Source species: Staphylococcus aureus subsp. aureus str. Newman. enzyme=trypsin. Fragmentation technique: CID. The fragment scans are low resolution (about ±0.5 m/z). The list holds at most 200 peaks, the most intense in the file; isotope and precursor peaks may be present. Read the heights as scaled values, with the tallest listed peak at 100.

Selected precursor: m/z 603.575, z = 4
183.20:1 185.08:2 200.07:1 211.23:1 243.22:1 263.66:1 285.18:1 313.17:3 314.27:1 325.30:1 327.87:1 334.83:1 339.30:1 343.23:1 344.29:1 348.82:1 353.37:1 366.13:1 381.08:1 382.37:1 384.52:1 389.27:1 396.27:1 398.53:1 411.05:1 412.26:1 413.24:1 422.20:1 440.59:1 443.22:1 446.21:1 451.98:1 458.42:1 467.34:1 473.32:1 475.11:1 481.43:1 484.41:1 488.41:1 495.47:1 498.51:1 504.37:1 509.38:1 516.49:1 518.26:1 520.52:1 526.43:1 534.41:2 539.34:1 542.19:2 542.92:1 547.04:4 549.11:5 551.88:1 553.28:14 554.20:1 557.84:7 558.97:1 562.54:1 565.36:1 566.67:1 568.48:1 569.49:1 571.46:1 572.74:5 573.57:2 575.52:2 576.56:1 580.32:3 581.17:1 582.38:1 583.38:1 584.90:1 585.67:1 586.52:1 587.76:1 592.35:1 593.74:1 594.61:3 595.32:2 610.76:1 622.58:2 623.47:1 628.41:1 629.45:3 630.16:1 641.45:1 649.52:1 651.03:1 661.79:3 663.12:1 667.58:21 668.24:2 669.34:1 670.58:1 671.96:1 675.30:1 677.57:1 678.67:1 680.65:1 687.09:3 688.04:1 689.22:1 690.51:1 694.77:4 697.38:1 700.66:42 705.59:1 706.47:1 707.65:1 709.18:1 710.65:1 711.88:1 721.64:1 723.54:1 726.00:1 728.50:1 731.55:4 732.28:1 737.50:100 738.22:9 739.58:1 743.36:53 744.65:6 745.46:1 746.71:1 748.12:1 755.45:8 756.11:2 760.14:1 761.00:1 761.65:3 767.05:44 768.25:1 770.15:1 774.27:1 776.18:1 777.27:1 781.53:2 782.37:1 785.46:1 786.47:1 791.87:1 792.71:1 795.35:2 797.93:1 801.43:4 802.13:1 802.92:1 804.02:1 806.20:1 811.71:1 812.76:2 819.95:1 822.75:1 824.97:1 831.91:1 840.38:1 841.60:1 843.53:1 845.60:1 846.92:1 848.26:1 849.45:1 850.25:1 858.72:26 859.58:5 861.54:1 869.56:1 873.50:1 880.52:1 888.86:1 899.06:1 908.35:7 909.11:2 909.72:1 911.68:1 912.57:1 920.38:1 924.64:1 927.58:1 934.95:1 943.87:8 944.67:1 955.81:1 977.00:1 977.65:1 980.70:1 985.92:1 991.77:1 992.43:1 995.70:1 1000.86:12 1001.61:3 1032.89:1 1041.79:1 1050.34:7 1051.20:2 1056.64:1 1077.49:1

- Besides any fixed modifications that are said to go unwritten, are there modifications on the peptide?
  No.

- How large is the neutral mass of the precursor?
  The expression (m/z − 1.00728) × 4 evaluates to 2410.271 Da.

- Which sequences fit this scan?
  IAQVNAVDLDEVLNRKEDLEK (prob. 0.99)

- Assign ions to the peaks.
  b2+ at 185.08 | b3+ at 313.17 | b6-NH3+ at 580.32 | b6-NH3+ isotope at 581.17 | y10++ at 622.58 | y16+++ at 629.45 | y17+++ at 667.58 | y11++ at 687.09 | y18+++ at 700.66 | y19+++ at 743.36 | y12++ at 744.65 | y20+++ at 767.05 | y14++ at 858.72 | y17++ at 1000.86 | y18++ at 1050.34

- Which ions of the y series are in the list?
  y10, y11, y12, y14, y16, y17, y18, y19 and y20.

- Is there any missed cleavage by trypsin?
  2, after R15 and K16.

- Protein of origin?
  Probable manganese-dependent inorganic pyrophosphatase (ppaC, P65752), residues 216 to 236.